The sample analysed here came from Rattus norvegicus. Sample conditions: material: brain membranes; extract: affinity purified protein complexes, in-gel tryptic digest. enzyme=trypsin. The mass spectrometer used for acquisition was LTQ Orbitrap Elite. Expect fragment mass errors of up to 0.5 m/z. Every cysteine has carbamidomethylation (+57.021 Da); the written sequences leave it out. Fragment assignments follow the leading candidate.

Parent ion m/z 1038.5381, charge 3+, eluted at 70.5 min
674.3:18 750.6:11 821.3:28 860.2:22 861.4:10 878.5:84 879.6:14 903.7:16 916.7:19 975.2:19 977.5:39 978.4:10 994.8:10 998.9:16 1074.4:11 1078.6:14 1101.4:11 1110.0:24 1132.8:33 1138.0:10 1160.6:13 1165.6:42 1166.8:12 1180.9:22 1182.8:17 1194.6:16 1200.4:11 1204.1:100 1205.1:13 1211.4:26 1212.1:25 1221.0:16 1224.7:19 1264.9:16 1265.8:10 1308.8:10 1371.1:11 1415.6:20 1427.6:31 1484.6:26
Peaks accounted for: 674.3 y6, 821.3 y7, 878.5 y8, 879.6 y8 13C, 975.2 b18 2+, 977.5 y9, 978.4 y9 13C, 1078.6 y10, 1160.6 y22 2+, 1165.6 y11, 1166.8 y11 13C, 1221.0 b23 2+, 1427.6 b27 2+
Proposed peptide: SSTYDLQESNVGLKLTIVSTVGFGDQINK 99%
Modifications: none
Formula: C136H221N35O48
Error: -0.1 ppm
Share of listed intensity explained: 39%
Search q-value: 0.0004
Protein: Septin (Septin6, A0A8I6AA08)
Protein positions: 83-111
Order not shown by the fragments: S1-Q7, E8-V18, G24-I27, N28-K29